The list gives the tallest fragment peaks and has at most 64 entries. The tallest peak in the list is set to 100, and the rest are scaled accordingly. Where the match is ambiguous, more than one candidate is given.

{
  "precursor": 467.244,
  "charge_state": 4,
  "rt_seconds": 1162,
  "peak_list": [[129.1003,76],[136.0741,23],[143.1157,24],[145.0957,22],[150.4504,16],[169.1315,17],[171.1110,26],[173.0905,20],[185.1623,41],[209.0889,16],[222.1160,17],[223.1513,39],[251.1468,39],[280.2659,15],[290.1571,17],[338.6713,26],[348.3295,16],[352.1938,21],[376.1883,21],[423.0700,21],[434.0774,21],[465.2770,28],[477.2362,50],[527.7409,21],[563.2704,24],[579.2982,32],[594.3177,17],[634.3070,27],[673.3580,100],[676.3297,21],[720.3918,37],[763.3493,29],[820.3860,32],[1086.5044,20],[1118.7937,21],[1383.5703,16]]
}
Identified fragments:
673.3580	y6
477.2362	y4
251.1468	b2
223.1513	a2
465.2770	b4
376.1883	y3
352.1938	b3
594.3177	b5
Proposed peptide: HITLENNENKPVTNSR
Match confidence: 0.90
Mods: none; Formula: C77H128N26O28; Explained intensity: 31%; Backbone bonds with an ion: 7 of 15; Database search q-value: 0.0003; Order taken from the database: H1-I2, N6-K10, P11-V12, N14-R16

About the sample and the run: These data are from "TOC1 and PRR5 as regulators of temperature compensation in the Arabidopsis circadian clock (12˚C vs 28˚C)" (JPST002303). Origin (species): Arabidopsis thaliana. The peptides come from proteins digested with trypsin. Recorded with HCD fragmentation (instrument: Orbitrap Exploris 480).